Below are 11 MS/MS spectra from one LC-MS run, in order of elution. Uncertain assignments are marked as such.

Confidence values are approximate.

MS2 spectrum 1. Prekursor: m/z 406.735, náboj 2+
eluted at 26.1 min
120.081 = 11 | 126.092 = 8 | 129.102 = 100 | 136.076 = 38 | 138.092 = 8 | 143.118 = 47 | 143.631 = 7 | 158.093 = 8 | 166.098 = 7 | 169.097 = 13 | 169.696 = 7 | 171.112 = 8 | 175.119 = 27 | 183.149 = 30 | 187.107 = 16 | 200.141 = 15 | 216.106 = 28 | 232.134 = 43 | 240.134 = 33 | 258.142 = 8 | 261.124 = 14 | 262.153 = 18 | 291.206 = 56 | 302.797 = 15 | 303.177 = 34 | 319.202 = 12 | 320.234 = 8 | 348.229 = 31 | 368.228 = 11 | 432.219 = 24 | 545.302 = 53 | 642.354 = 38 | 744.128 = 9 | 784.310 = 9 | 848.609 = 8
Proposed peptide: AVPLEQR
Conf.: 0.98
PTMs: none; Calculated mass: 811.4552 Da
Peak labels:
m/z 143.12: a2
m/z 158.09: y1-NH3
m/z 171.11: b2
m/z 175.12: y1
m/z 303.18: y2
m/z 432.22: y3
m/z 545.30: y4
m/z 642.35: y5

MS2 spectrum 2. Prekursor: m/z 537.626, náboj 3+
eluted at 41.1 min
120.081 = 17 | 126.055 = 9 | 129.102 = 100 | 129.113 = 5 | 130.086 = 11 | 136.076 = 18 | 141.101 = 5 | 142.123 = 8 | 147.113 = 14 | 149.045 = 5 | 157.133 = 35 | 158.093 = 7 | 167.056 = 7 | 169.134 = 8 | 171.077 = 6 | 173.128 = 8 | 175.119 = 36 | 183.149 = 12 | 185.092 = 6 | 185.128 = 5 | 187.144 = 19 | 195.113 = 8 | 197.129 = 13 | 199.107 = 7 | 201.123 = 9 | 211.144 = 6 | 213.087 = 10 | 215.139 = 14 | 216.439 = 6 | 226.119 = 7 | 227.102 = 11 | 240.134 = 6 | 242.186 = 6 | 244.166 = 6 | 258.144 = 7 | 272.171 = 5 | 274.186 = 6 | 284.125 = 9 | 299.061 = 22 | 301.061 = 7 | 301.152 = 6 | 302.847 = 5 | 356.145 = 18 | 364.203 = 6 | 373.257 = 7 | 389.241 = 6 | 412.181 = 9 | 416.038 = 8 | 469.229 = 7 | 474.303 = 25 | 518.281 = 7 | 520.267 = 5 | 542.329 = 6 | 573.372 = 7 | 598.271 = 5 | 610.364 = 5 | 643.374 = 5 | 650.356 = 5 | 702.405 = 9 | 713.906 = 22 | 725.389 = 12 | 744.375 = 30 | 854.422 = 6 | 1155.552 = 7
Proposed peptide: ITLKPDAQPEELEK
Conf.: 0.90
PTMs: none; Calculated mass: 1609.8563 Da
Peak labels:
m/z 129.10: y1-H2O
m/z 130.09: y1-NH3
m/z 147.11: y1
m/z 187.14: a2
m/z 197.13: b2-H2O
m/z 215.14: b2
m/z 258.14: y2-H2O
m/z 389.24: y3
m/z 518.28: y4
m/z 744.38: y6
m/z 854.42: y7-H2O
m/z 1155.55: y10

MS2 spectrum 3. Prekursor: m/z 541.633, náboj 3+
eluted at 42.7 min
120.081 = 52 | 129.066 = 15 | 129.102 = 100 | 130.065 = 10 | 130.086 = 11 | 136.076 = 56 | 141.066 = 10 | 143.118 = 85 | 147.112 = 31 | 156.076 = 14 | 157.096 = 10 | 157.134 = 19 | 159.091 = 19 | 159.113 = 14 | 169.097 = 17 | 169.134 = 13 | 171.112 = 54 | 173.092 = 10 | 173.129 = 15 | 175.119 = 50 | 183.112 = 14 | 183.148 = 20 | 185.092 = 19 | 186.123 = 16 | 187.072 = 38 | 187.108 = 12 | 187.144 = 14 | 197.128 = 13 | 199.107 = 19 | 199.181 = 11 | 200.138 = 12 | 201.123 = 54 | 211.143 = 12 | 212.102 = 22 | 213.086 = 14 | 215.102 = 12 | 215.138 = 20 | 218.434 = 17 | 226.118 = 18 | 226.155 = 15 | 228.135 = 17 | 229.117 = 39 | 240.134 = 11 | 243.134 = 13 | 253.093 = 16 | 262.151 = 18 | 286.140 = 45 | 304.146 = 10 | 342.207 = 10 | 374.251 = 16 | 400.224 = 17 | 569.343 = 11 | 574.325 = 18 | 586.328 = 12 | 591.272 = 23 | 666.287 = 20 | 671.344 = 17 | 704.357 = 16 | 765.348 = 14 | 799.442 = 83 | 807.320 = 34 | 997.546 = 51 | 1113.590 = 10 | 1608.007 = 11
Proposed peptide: AVDLLNPTPQAEARK
Conf.: 0.99
PTMs: none; Calculated mass: 1621.8788 Da
Peak labels:
m/z 129.10: y1-H2O
m/z 130.09: y1-NH3
m/z 143.12: a2
m/z 147.11: y1
m/z 171.11: b2
m/z 286.14: b3
m/z 374.25: y3
m/z 400.22: y7++
m/z 574.33: y5
m/z 799.44: y7
m/z 997.55: y9

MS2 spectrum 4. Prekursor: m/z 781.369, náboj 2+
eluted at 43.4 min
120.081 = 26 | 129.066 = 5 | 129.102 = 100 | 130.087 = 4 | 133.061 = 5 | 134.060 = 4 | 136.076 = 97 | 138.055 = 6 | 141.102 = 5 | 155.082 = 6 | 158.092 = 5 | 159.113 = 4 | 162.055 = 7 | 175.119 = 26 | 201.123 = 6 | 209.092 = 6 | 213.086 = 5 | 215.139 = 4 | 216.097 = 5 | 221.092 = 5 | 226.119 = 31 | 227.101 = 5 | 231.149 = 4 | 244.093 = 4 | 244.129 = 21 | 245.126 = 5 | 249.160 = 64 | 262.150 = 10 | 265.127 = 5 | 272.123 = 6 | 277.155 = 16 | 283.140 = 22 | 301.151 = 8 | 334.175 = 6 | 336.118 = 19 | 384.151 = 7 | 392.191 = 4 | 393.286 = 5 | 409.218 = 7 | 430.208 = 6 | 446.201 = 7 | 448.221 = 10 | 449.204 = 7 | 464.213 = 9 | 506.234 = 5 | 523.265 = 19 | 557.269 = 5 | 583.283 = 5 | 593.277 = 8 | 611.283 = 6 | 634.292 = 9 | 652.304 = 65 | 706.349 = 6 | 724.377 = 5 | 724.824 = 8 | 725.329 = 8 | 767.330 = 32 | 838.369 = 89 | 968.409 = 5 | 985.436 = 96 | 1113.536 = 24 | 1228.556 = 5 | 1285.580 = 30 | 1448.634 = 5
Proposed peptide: IYGDKFADENFSR
Conf.: 0.99
PTMs: none; Calculated mass: 1560.7209 Da
Peak labels:
m/z 120.08: immonium F
m/z 136.08: immonium Y
m/z 158.09: y1-NH3
m/z 175.12: y1
m/z 216.10: int(EN-CO)
m/z 221.09: int(YG)
m/z 244.09: int(EN)
m/z 244.13: int(DK)
m/z 245.13: y2-NH3
m/z 249.16: a2
m/z 262.15: y2
m/z 277.16: b2
m/z 301.15: int(GDK)
m/z 334.18: b3
m/z 336.12: int(YGD)
m/z 392.19: y3-NH3
m/z 409.22: y3
m/z 448.22: int(GDKF)
m/z 449.20: b4
m/z 464.21: int(YGDK)
m/z 506.23: y4-NH3
m/z 523.27: y4
m/z 557.27: y9++
m/z 634.29: y5-H2O
m/z 652.30: y5
m/z 706.35: b6-H2O
m/z 724.82: y12++
m/z 725.33: y12++ 13C
m/z 767.33: y6
m/z 838.37: y7
m/z 968.41: y8-NH3
m/z 985.44: y8
m/z 1113.54: y9
m/z 1228.56: y10
m/z 1285.58: y11
m/z 1448.63: y12

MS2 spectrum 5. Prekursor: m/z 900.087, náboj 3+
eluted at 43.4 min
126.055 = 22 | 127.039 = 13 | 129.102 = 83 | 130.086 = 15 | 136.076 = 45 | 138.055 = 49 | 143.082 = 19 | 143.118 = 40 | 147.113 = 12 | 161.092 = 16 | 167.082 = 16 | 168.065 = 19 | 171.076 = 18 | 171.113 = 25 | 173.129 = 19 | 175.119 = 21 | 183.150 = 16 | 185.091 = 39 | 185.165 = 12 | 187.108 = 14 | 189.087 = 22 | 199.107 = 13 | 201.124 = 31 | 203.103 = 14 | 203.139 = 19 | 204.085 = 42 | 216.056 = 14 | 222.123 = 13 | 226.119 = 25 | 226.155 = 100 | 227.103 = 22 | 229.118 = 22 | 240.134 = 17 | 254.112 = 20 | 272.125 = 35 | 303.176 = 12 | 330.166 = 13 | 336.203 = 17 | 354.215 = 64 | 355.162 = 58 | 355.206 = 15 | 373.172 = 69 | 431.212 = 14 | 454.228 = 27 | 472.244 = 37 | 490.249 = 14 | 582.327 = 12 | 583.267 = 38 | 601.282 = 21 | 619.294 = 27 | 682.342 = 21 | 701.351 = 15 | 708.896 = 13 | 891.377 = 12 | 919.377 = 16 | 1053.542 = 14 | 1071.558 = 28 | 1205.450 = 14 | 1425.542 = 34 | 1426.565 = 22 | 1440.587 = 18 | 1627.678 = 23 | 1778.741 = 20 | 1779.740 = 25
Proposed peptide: STTTVEVPKQPPEEEEAHGGGDYGLA
Conf.: 0.60
Peak labels:
m/z 136.08: immonium Y
m/z 161.09: a2
m/z 171.08: b2-H2O
m/z 189.09: b2
m/z 203.14: y2
m/z 272.13: b3-H2O
m/z 330.17: int(TVE)
m/z 354.22: int(PKQ)
m/z 373.17: b4-H2O
m/z 431.21: int(TTVE)
m/z 472.24: b5-H2O
m/z 490.25: b5
m/z 601.28: b6-H2O
m/z 619.29: b6
m/z 1053.54: b10-H2O
m/z 1071.56: b10
m/z 1627.68: y16

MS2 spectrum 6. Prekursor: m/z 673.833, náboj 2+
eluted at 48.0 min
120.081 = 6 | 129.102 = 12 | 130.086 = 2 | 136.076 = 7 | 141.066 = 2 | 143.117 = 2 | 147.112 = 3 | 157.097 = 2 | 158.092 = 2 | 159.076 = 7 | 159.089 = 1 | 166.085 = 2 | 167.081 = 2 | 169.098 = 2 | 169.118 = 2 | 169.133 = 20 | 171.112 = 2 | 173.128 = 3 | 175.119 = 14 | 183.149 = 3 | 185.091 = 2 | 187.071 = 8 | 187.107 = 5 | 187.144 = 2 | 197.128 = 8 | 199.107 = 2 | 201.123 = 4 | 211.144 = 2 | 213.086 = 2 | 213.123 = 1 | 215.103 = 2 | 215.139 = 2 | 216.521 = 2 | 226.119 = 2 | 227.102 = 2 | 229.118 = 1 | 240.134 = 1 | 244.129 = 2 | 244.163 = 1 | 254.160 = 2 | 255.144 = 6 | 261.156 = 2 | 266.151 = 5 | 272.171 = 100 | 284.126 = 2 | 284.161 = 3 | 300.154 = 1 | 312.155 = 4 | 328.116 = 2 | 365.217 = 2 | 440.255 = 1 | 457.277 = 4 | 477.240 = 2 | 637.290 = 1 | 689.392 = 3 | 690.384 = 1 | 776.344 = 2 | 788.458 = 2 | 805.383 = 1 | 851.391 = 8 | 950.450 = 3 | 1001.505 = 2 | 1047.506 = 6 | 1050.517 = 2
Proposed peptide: DAIPVS(fo)VSYDPR
Conf.: 0.85
PTMs: formylation on S6; Calculated mass: 1345.6514 Da
Peak labels:
m/z 136.08: immonium Y
m/z 158.09: y1-NH3
m/z 159.08: a2
m/z 169.10: int(VS-H2O)
m/z 169.13: int(PV-CO)
m/z 175.12: y1
m/z 183.15: int(IP-CO)
m/z 185.09: int(DP-CO)
m/z 187.07: b2
m/z 187.11: int(VS)
m/z 197.13: int(PV)
m/z 211.14: int(IP)
m/z 213.09: int(DP)
m/z 215.10: int(VS(fo))
m/z 254.16: y2-H2O
m/z 255.14: y2-NH3
m/z 272.17: y2
m/z 300.15: b3
m/z 312.16: int(PVS(fo))
m/z 637.29: y5
m/z 851.39: y7
m/z 950.45: y8
m/z 1047.51: y9

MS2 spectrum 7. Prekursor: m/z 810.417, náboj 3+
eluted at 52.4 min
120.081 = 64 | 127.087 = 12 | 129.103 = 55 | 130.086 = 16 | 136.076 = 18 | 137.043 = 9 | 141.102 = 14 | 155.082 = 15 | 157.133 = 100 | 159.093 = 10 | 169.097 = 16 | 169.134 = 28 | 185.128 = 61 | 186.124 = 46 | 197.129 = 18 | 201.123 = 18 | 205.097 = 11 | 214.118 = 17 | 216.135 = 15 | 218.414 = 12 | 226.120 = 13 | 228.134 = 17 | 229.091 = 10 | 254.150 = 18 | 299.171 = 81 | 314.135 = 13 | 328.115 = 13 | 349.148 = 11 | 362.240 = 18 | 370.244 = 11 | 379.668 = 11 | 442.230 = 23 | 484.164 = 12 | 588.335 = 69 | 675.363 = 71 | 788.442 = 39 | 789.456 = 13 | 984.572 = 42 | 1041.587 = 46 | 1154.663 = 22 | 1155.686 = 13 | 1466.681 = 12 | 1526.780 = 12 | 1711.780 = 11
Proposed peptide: ALNVNGGFEEGADLGPVISPESKK as its M+1 isotope
Conf.: 0.85
PTMs: none; Calculated mass: 2427.2282 Da
Peak labels:
m/z 120.08: immonium F
m/z 127.09: int(GP-CO)
m/z 129.10: y1-H2O
m/z 130.09: y1-NH3
m/z 155.08: int(GP)
m/z 157.13: a2
m/z 169.13: int(PV-CO)
m/z 185.13: b2
m/z 186.12: int(NV-CO)
m/z 197.13: int(PV)
m/z 201.12: int(IS)
m/z 205.10: int(GF)
m/z 214.12: int(NV)
m/z 216.14: int(SK)
m/z 228.13: int(LN)
m/z 229.09: int(NGG)
m/z 254.15: int(GPV)
m/z 299.17: b3
m/z 314.14: int(SPE)
m/z 362.24: y3
m/z 442.23: int(PESK)
m/z 588.34: y5
m/z 675.36: y6
m/z 788.44: y7
m/z 984.57: y9
m/z 1041.59: y10
m/z 1154.66: y11
m/z 1526.78: y15

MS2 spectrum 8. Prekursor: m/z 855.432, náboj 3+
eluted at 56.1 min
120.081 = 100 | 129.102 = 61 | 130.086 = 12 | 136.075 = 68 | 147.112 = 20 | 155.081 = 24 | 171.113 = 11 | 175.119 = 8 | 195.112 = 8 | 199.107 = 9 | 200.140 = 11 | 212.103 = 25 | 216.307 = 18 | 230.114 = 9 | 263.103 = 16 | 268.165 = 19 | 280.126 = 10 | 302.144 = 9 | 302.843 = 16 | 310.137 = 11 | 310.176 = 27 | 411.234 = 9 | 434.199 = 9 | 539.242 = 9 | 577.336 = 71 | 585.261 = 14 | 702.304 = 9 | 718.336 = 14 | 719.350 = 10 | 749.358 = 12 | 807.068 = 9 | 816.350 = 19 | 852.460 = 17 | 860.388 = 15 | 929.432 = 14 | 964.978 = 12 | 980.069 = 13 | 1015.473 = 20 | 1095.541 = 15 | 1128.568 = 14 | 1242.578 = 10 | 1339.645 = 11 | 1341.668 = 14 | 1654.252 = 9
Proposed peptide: AKPNPTEYNLPPFGGEFQPGLYK
Conf.: 0.90
PTMs: none; Calculated mass: 2563.2747 Da
Peak labels:
m/z 120.08: immonium F
m/z 129.10: y1-H2O
m/z 130.09: y1-NH3
m/z 136.08: immonium Y
m/z 147.11: y1
m/z 155.08: int(PG)
m/z 171.11: int(GL)
m/z 195.11: int(PP)
m/z 199.11: int(PT)
m/z 200.14: b2
m/z 212.10: int(PN)
m/z 268.17: int(PGL)
m/z 310.18: y2
m/z 411.23: b4
m/z 539.24: int(PNPTE)
m/z 577.34: y5
m/z 702.30: int(PNPTEY)
m/z 718.34: int(PTEYNL)
m/z 852.46: y7
m/z 1015.47: b9
m/z 1095.54: y10
m/z 1128.57: b10
m/z 1339.65: y12

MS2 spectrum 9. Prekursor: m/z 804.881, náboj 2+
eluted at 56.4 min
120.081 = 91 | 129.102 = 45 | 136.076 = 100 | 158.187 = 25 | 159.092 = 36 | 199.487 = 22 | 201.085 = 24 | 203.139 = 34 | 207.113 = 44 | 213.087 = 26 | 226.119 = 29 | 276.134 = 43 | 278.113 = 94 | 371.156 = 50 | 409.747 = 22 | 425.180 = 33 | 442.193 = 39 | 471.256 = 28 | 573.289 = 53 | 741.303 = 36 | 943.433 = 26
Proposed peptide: YNFQIPSDAPSGEAL
Conf.: 0.85
PTMs: none; Calculated mass: 1607.7468 Da
Peak labels:
m/z 120.08: immonium F
m/z 136.08: immonium Y
m/z 201.09: int(EA)
m/z 203.14: y2
m/z 276.13: int(FQ)
m/z 278.11: b2
m/z 371.16: int(PSDA)
m/z 425.18: b3
m/z 442.19: int(PSGEA)
m/z 573.29: y6
m/z 943.43: y10

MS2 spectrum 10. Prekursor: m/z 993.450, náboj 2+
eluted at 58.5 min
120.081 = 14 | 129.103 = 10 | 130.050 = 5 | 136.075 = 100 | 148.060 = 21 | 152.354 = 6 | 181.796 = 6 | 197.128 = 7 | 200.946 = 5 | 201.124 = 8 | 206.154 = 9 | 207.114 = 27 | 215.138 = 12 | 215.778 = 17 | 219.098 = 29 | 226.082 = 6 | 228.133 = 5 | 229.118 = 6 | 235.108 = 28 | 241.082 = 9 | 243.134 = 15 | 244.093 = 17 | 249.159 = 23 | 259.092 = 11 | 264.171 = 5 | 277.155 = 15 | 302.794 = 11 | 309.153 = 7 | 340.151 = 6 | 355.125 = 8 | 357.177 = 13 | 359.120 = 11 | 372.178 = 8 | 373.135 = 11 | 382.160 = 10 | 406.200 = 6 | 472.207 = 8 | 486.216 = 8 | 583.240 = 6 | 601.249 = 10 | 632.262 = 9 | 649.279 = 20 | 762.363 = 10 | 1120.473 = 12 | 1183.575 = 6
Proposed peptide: YIENEIDAGDLEEIYAE
Conf.: 0.99
PTMs: none; Calculated mass: 1984.8789 Da
Peak labels:
m/z 130.05: y1-H2O
m/z 136.08: immonium Y
m/z 148.06: y1
m/z 201.12: int(ID-CO)
m/z 207.11: int(YA-CO)
m/z 215.14: int(IE-CO)
m/z 219.10: y2
m/z 226.08: int(EN-H2O)
m/z 229.12: int(ID)
m/z 235.11: int(YA)
m/z 241.08: int(EE-H2O)
m/z 243.13: int(IE)
m/z 244.09: int(EN)
m/z 249.16: a2
m/z 259.09: int(EE)
m/z 277.16: b2
m/z 355.13: int(ENE-H2O)
m/z 357.18: int(IEN)
m/z 359.12: int(DAGD)
m/z 372.18: int(LEE)
m/z 373.14: int(ENE)
m/z 382.16: y3
m/z 406.20: b3
m/z 486.22: int(IENE)
m/z 632.26: b5-NH3
m/z 649.28: b5
m/z 762.36: b6
m/z 1120.47: b10

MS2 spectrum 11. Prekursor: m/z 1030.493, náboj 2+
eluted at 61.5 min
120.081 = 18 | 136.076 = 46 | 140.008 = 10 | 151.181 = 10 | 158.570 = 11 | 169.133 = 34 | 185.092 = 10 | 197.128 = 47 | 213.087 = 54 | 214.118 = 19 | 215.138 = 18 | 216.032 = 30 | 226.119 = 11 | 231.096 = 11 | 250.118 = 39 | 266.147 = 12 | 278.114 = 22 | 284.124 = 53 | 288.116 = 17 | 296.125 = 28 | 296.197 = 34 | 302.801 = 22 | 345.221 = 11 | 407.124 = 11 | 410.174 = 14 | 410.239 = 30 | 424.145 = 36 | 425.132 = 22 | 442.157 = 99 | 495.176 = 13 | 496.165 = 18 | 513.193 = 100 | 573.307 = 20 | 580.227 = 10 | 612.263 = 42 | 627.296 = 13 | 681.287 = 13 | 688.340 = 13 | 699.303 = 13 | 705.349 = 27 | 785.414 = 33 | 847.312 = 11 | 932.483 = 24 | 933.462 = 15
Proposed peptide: (fo)-SNPDAVSLEDTVVPVVNYN
Conf.: 0.40
Peak labels:
m/z 136.08: immonium Y
m/z 169.13: int(VP-CO)
m/z 185.09: int(PD-CO)
m/z 197.13: int(VP)
m/z 213.09: int(PD)
m/z 214.12: int(VN)
m/z 278.11: y2-H2O
m/z 284.12: int(PDA)
m/z 296.13: y2
m/z 296.20: int(VVP)
m/z 410.24: int(PVVN)
m/z 424.15: b4-H2O
m/z 425.13: b4-NH3
m/z 442.16: b4
m/z 496.17: b5-NH3
m/z 513.19: b5
m/z 573.31: int(PVVNY)
m/z 612.26: b6
m/z 681.29: b7-H2O
m/z 699.30: b7
m/z 705.35: y6

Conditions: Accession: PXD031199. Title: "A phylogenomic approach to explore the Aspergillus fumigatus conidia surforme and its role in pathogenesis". Trypsin shaving of the conidial surface of four Aspergillus species (A. fumigatus, A. fischeri, A. oerlinghausenensis, A. lentulus) in resting and swollen (4 h germinated) conidia. The aim is to find surface proteins unique to A. fumigatus. Three biological replicates per species. Sample details: material: conidial surface peptides (trypsin shaving); medium: potato dextrose agar. Enzymatic digestion was performed using trypsin. Instrument of acquisition: Q Exactive HF.